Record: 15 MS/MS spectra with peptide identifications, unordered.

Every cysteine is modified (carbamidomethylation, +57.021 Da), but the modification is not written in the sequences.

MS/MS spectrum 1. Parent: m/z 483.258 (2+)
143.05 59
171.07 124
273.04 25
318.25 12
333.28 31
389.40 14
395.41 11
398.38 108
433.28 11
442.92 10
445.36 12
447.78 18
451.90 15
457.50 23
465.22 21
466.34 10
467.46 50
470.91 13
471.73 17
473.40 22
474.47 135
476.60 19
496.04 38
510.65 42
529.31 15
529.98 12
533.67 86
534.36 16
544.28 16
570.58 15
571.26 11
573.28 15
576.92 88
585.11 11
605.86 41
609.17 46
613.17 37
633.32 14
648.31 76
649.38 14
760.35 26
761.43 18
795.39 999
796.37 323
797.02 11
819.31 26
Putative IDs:
* AVFDSLWK (high, 99%)
Molecular formula: C47H68N10O12 | Share of listed intensity explained: 69% | Neutral mass: 964.501 Da
Interpreted peaks: y6 795.39, y6 iso1 796.37, p-H2O++ 474.47, b2 171.07, y6++ 398.38, y5 648.31, a2 143.05, y2 333.28, b7 819.31, y5 iso1 649.38

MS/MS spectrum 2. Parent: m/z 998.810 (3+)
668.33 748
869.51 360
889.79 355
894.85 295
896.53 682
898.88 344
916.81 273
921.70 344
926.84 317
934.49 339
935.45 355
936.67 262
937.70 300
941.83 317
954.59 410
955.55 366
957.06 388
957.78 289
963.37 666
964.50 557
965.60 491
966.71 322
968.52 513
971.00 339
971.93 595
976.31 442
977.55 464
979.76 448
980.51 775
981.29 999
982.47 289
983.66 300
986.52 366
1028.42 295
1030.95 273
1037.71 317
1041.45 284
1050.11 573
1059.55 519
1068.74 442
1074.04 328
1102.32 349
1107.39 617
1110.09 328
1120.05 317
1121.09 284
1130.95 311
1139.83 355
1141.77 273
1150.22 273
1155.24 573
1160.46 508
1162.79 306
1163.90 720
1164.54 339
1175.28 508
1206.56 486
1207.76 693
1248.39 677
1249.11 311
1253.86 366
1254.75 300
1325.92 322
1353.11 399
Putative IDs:
* LDLGNVHYLYLTEGAEFYDISYQDR (fairly high, 90%)
Molecular formula: C137H196N32O44 | Share of listed intensity explained: 18% | Neutral mass: 2993.408 Da
Interpreted peaks: y5 668.33, b21++ 1207.76, y7 896.53, b18++ 1050.11, y8 1059.55, b17++ 968.52, y9 1206.56, b23++ 1353.11, b16++ or y15-H2O++ 894.85

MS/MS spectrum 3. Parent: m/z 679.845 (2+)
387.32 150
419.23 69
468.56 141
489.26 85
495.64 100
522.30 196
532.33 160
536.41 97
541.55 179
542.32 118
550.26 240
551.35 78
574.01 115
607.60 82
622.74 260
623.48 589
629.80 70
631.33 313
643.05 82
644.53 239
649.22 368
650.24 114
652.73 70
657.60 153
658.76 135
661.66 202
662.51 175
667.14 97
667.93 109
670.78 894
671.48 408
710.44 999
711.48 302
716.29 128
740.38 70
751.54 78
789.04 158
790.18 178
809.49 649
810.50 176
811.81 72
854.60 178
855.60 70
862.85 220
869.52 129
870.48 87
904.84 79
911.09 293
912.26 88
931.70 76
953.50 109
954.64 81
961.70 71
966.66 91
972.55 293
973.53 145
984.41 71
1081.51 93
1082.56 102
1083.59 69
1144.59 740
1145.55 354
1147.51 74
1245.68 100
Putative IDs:
* LTGDYVSTFEVK (high, 99%)
Molecular formula: C62H95N13O21 | Share of listed intensity explained: 55% | Neutral mass: 1357.675 Da
Interpreted peaks: y6 710.44, p-H2O++ 670.78, y10 1144.59, y7 809.49, y5 or y11++ 623.48, b6 649.22, y10 iso1 1145.55, b6-H2O 631.33, y6 iso1 711.48, y8 972.55, b5 550.26, y4 522.30, y7 iso1 810.50, b5-H2O 532.33, b4 387.32, y8 iso1 973.53, b6 iso1 650.24, y11 1245.68, b5 iso1 551.35, b9 984.41

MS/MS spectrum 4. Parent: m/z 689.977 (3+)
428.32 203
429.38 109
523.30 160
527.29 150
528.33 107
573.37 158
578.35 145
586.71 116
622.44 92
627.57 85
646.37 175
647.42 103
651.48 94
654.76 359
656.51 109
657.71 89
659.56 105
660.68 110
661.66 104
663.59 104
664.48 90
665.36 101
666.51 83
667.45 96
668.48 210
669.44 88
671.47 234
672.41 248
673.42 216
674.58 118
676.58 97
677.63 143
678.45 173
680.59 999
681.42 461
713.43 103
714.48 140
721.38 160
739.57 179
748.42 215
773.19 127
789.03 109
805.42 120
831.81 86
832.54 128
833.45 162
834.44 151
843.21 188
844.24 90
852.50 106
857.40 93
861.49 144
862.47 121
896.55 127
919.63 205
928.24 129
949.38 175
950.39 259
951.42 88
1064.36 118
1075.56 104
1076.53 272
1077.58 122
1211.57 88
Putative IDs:
* VINFVCYGEENGYSAM[Oxidation]AK (fairly high, 90%)
Molecular formula: C90H134N22O30S2 | Share of listed intensity explained: 17% | Neutral mass: 2066.909 Da
Interpreted peaks: b11-H2O++ 654.76, y13++ 748.42, y12++ 668.48, y5 523.30, b5 573.37, b7 896.55, y11++ 586.71, b15++ 852.50, b11++ 663.59, y8 857.40, b10 1211.57

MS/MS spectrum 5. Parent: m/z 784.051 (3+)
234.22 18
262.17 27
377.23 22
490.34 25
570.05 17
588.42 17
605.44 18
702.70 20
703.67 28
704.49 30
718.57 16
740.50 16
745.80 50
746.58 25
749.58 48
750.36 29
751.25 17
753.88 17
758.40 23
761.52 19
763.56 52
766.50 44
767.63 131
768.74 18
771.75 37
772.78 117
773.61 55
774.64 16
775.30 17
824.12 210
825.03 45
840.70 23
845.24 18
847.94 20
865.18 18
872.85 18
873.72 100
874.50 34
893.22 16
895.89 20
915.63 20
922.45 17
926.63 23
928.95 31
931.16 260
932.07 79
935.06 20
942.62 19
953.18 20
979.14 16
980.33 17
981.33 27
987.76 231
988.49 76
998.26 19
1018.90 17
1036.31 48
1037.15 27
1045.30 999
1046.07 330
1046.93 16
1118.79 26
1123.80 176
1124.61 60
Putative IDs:
* NFDLDVLEEAYTTEHWLVR (fairly high, 90%)
Molecular formula: C107H156N26O34 | Share of listed intensity explained: 51% | Neutral mass: 2349.131 Da
Interpreted peaks: y17++ 1045.30, y15++ 931.16, y16++ 987.76, y13++ 824.12, y12++ 767.63, y14++ 873.72, b6 704.49, b2 262.17, y18++ 1118.79, b4 490.34, y12-H2O++ 758.40, b3 377.23

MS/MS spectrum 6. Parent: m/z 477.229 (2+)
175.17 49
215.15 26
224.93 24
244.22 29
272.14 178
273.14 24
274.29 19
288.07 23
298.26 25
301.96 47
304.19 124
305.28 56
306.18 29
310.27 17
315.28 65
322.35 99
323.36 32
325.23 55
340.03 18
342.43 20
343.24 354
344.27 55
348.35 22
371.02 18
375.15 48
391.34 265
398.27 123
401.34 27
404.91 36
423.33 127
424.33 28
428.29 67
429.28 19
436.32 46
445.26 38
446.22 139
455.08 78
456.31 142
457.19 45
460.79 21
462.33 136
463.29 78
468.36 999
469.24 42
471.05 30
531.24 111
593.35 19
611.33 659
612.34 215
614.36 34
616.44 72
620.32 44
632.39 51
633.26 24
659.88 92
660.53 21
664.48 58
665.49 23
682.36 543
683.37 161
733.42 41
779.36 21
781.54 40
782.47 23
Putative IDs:
* GDVAMGTFR (high, 99%)
Molecular formula: C40H64N12O13S | Share of listed intensity explained: 74% | Neutral mass: 952.443 Da
Interpreted peaks: p-H2O++ 468.36, y5 611.33, y6 682.36, b4 343.24, y7++ 391.34, y5 iso1 612.34, b3 272.14, y6 iso1 683.37, b5-H2O 456.31, a5 446.22, y4-H2O 462.33, y3 423.33, y2-H2O 304.19, b6 531.24, y2 322.35, b4-H2O 325.23, b7 632.39, y1 175.17, b5-H2O iso1 457.19, b7-H2O 614.36, a3 244.22, y3 iso1 424.33, b7 iso1 633.26, b8 779.36, y5-H2O 593.35

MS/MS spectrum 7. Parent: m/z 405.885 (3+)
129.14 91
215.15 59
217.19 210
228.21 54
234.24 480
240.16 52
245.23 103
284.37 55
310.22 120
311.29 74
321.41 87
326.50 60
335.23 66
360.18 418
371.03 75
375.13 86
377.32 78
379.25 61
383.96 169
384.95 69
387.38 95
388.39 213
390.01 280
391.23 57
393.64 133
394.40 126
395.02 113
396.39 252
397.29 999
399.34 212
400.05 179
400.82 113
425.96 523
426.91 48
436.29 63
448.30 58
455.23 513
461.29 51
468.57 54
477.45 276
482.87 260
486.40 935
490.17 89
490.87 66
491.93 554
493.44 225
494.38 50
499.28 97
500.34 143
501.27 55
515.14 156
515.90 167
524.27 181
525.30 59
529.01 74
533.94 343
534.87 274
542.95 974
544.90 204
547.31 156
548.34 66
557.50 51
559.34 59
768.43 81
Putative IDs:
* MLSHTVVVDSK (high, 98%)
Molecular formula: C52H90N14O17S | Share of listed intensity explained: 35% | Neutral mass: 1214.633 Da
Interpreted peaks: y10++ 542.95, y9++ 486.40, b9++ 491.93, y2 234.24, b9-H2O++ 482.87, a2 or y2-NH3 217.19, p-H2O+++ 400.05, y5 547.31, b2 245.23, y1-H2O 129.14, b7 768.43, b6++ 335.23, y5 iso1 548.34, y4 448.30

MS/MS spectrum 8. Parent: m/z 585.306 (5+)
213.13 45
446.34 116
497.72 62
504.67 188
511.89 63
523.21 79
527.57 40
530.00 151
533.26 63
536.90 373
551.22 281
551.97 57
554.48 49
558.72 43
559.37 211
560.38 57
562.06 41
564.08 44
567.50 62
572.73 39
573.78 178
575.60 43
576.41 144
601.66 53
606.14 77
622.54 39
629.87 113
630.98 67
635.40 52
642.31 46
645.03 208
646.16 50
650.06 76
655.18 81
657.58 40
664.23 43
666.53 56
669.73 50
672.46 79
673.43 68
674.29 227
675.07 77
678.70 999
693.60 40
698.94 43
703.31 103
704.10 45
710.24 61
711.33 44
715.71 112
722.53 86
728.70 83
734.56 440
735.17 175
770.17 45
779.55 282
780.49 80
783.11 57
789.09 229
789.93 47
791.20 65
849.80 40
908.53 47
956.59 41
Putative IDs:
* LVDVGDRYDNHPLHIAAQEGYLSIVK (fairly high, 90%)
Molecular formula: C131H204N36O40 | Share of listed intensity explained: 23% | Neutral mass: 2921.494 Da
Interpreted peaks: b20+++ 734.56, y7 779.55, b21+++ 789.09, y5 559.37, y4 446.34, b17+++ 629.87, y6 722.53, y7 iso1 780.49, y5 iso1 560.38, b2 213.13

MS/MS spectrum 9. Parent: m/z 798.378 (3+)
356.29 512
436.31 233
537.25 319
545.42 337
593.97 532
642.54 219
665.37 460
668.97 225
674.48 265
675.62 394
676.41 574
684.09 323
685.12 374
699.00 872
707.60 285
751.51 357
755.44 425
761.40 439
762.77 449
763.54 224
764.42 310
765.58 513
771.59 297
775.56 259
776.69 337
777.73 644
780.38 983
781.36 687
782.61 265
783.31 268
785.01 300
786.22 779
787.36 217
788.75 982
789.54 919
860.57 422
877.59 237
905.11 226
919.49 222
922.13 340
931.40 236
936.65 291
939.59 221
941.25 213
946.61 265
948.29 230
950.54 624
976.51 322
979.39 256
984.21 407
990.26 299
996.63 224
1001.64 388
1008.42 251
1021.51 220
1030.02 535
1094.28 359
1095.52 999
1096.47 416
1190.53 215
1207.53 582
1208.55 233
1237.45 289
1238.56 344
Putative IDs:
* YTASNNDNVDLPISQSEPIMGK (fairly high, 90%)
Molecular formula: C101H161N27O38S | Share of listed intensity explained: 20% | Species: Magallana gigas | Neutral mass: 2392.112 Da
Interpreted peaks: b20++ 1095.52, b11 1207.53, y11++ 593.97, y7 761.40, b16++ 860.57, b10 1094.28, y5 545.42, y9 976.51, b5 537.25, y6 674.48, b9 979.39, b11 iso1 1208.55

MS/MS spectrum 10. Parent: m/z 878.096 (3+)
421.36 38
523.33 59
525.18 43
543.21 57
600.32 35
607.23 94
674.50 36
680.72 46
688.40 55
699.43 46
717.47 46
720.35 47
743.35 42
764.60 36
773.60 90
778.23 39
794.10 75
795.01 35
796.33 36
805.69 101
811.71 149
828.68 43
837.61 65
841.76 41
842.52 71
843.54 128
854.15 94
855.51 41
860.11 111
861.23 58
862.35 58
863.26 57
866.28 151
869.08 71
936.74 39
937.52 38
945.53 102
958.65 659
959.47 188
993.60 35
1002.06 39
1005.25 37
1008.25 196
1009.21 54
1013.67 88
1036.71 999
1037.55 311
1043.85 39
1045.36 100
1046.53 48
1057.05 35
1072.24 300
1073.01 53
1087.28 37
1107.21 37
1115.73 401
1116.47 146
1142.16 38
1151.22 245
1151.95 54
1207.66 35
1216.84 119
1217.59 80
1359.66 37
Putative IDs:
* SIMASAGVPVIEGYHGEDQSNETLK (fairly high, 90%)
Molecular formula: C112H178N30O41S | Share of listed intensity explained: 52% | Neutral mass: 2631.266 Da
Interpreted peaks: y19++ 1036.71, y17++ 958.65, y21++ 1115.73, y20++ or b21++ 1072.24, y22++ 1151.22, y18++ 1008.25, y23+++ 811.71, y23++ 1216.84, y9-H2O 1045.36, y16+++ or b13++ 607.23, b6-H2O 543.21, b14++ 688.40, b8-H2O 699.43, b8 717.47, b9-H2O 796.33, b7-H2O 600.32

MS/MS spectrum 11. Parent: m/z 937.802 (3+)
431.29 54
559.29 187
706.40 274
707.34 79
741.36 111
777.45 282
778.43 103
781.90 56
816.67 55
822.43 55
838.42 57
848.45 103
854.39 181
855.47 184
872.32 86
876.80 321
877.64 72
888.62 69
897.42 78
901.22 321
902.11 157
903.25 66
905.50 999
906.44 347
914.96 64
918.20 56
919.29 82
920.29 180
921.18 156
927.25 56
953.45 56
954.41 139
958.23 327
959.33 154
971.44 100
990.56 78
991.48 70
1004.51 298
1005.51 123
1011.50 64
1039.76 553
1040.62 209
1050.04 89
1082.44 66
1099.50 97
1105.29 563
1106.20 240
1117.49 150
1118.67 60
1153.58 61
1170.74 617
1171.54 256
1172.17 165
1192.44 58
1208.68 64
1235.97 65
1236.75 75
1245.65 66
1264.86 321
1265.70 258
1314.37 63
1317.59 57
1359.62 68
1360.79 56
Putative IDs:
* ALVGMMMYNPDTSEIAKPSELLSSVK (fairly high, 90%)
Molecular formula: C122H203N29O40S3 | Share of listed intensity explained: 34% | Neutral mass: 2810.384 Da
Interpreted peaks: y21++ 1170.74, y20++ 1105.29, y19++ 1039.76, y18++ 958.23, y23++ 1264.86, y24+++ 876.80, y17++ 901.22, b13++ or a7 706.40, b8 897.42, y22++ 1235.97, b9 1011.50, y24++ 1314.37, b17++ 927.25

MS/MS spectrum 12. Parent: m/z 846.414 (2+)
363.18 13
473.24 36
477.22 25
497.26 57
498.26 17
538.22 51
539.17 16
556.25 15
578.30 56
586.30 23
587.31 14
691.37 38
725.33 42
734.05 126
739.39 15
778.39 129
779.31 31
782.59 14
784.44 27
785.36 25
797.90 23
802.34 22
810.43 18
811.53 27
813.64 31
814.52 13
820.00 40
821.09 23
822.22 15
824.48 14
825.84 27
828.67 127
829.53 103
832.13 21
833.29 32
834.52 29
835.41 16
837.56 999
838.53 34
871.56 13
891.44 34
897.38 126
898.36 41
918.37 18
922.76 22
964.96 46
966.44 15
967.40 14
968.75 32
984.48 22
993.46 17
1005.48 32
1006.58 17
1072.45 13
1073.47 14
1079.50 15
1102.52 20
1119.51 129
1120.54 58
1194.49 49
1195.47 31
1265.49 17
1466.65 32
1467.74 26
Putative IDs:
* QPPSYNNLSLTNSEK (high, 99%)
Molecular formula: C72H114N20O27 | Share of listed intensity explained: 61% | Neutral mass: 1690.813 Da
Interpreted peaks: p-H2O++ 837.56, y7 778.39, y10 1119.51, y13++ 734.05, b8-NH3 897.38, y10 iso1 1120.54, y5 578.30, b8-NH3 iso1 898.36, y6 691.37, y8 891.44, y13 1466.65, y9 1005.48, y7 iso1 779.31, y13 iso1 1467.74, y4 477.22, b9-NH3 984.48, y10-NH3 1102.52, y9 iso1 1006.58, b5-NH3 556.25, y3 363.18

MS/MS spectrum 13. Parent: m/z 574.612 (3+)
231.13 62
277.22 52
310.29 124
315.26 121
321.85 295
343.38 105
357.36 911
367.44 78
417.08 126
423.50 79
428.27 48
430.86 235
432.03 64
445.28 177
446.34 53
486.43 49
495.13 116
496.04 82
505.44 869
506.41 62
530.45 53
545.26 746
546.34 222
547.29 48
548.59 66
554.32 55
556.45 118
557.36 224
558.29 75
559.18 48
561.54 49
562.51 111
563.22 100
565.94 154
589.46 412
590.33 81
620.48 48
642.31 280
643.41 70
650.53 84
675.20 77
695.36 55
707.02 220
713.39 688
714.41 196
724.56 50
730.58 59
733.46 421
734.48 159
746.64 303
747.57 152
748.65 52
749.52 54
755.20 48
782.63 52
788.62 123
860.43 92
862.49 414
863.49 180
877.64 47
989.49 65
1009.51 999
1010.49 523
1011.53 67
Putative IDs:
* TEWQPAFEYFIYK (high, 99%)
Molecular formula: C86H112N16O22 | Share of listed intensity explained: 77% | Neutral mass: 1720.814 Da
Interpreted peaks: y7 1009.51, b6++ 357.36, y7++ 505.44, b4 545.26, b6 713.39, y7 iso1 1010.49, y5 733.46, y6 862.49, y9++ 589.46, y11++ 746.64, b5++ 321.85, b5 642.31, b7++ 430.86, b4 iso1 546.34, b11++ 707.02, b6 iso1 714.41, y6 iso1 863.49, y5 iso1 734.48, b3 417.08, y2 310.29, b12++ 788.62, b8++ 495.13, b7 860.43, b10++ 650.53, y5++ 367.44, b5 iso1 643.41, b8 989.49, b2 231.13, b6-H2O 695.36

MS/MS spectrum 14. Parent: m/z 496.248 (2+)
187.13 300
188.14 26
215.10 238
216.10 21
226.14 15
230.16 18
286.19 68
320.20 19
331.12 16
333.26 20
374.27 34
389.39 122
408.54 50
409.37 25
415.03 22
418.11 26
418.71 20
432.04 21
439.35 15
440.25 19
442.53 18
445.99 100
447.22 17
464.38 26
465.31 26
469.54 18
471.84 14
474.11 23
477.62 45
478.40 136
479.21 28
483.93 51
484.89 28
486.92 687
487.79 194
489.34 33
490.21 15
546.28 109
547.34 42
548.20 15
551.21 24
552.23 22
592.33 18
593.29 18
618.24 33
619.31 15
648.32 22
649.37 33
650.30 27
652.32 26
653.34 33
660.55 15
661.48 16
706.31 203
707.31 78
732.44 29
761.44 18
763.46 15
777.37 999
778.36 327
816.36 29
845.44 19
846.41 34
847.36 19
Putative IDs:
* TLACGDLNK (high, 99%)
Molecular formula: C40H70N12O15S | Share of listed intensity explained: 71% | Neutral mass: 990.481 Da
Interpreted peaks: y7 777.37, p-H2O++ 486.92, y7 iso1 778.36, a2 187.13, b2 215.10, y6 706.31, y7++ 389.39, y5 546.28, y8++ 445.99, y6 iso1 707.31, b3 286.19, y5 iso1 547.34, y3 374.27, y4 489.34, b6 618.24, b6 iso1 619.31, y4 iso1 490.21

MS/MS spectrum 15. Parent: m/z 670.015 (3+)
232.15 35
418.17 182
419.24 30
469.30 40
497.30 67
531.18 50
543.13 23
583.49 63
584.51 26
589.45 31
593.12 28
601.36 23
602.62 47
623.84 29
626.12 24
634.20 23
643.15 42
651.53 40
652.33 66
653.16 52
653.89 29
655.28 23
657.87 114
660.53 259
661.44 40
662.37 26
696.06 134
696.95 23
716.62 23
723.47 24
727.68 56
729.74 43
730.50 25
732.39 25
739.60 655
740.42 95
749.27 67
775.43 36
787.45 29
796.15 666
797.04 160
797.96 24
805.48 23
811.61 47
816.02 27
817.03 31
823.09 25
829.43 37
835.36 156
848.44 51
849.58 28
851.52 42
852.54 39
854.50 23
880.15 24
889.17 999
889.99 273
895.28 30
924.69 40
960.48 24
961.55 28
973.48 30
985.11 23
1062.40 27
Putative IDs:
* CAWISSVQDRPLSITFK (high, 99%)
Molecular formula: C90H142N24O26S | Share of listed intensity explained: 52% | Neutral mass: 2007.023 Da
Interpreted peaks: y15++ 889.17, y14++ 796.15, y13++ 739.60, b3 418.17, y12++ 696.06, y11++ 652.33, y16++ 924.69, b2 232.15, b3 iso1 419.24, y8 961.55, y7 805.48

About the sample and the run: This one is from Magallana gigas. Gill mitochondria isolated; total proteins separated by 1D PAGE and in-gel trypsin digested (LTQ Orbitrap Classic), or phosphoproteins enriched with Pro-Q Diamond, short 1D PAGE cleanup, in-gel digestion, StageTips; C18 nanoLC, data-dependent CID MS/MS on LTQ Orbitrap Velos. Cleaved with trypsin. Fragment masses are of low resolution, good to about 0.5 m/z.